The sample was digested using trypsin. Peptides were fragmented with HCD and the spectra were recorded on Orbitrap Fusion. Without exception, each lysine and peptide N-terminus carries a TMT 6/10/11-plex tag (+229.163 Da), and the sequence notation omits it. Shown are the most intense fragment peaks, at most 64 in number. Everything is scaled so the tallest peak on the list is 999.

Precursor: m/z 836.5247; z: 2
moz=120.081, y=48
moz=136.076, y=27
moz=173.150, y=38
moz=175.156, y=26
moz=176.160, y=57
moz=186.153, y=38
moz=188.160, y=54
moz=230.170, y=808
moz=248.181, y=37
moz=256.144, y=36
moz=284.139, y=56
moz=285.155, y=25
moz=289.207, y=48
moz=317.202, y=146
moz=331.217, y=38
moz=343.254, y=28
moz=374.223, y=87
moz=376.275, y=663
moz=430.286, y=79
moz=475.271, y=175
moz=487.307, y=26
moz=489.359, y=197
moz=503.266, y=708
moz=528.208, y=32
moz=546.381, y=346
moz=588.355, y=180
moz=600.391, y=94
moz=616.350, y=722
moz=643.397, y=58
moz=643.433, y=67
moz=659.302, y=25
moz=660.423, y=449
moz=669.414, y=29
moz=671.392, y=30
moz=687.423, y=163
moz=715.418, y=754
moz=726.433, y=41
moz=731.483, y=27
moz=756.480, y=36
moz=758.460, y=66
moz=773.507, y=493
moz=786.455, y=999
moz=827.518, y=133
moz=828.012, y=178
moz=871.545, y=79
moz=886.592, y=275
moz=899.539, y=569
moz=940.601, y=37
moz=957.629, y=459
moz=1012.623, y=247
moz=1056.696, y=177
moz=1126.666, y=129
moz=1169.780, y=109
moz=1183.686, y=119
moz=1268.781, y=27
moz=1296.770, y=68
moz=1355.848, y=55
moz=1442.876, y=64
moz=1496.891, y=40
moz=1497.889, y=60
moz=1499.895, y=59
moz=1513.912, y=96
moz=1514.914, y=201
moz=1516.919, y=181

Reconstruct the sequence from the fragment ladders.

The precursor at m/z 836.5247, charge 2+, has a neutral mass of 1671.035 Da.

From a start of water plus a proton (19.018), the y ions read from the C-terminal end:
y1 376.275: +357.257 = K(+229.16)
y2 489.359: +113.084 = L/I
y3 546.381: +57.022 = G
y4 660.423: +114.042 = N
y5 773.507: +113.084 = L/I
y6 886.592: +113.085 = L/I
y7 957.629: +71.037 = A
y8 1056.696: +99.067 = V
y9 1169.780: +113.084 = L/I
y 1355.848: +186.068 = a gap consistent with W, or A + D, or E + G
From the end of the y ladder to the whole peptide (MH+): 316.19 = S with the terminal +229.16

The b-ion series, read from the N-terminus, with a start of 1.007 (one proton):
b1 317.202: +316.195 = S with the terminal +229.16
b2 374.223: +57.021 = G
b3 503.266: +129.043 = E
b4 616.350: +113.084 = L/I
b5 715.418: +99.068 = V
b6 786.455: +71.037 = A
b7 899.539: +113.084 = L/I
b8 1012.623: +113.084 = L/I
b9 1126.666: +114.043 = N
b10 1183.686: +57.020 = G
b11 1296.770: +113.084 = L/I
From the last b ion to the whole peptide (MH+ - H2O): 357.26 = K(+229.16)

It matches SGELVAILNGLK, which is 1671.034 Da by calculation. These steps cannot tell L from I.

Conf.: 0.99
Peak identities: [(230.170, "intact tag"), (285.155, "internal-LNG"), (289.207, "a1"), (317.202, "b1"), (374.223, "b2"), (376.275, "y1"), (475.271, "a3"), (489.359, "y2"), (503.266, "b3"), (546.381, "y3"), (588.355, "a4"), (616.350, "b4"), (643.397, "y4-NH3"), (660.423, "y4"), (669.414, "y11-H2O 2+"), (687.423, "a5"), (715.418, "b5"), (756.480, "y5-NH3"), (758.460, "a6"), (773.507, "y5"), (786.455, "b6"), (827.518, "parent-H2O 2+"), (828.012, "parent-NH3 2+"), (871.545, "a7"), (886.592, "y6"), (899.539, "b7"), (940.601, "y7-NH3"), (957.629, "y7"), (1012.623, "b8"), (1056.696, "y8"), (1126.666, "b9"), (1169.780, "y9"), (1183.686, "b10"), (1268.781, "a11"), (1296.770, "b11"), (1355.848, "y11")]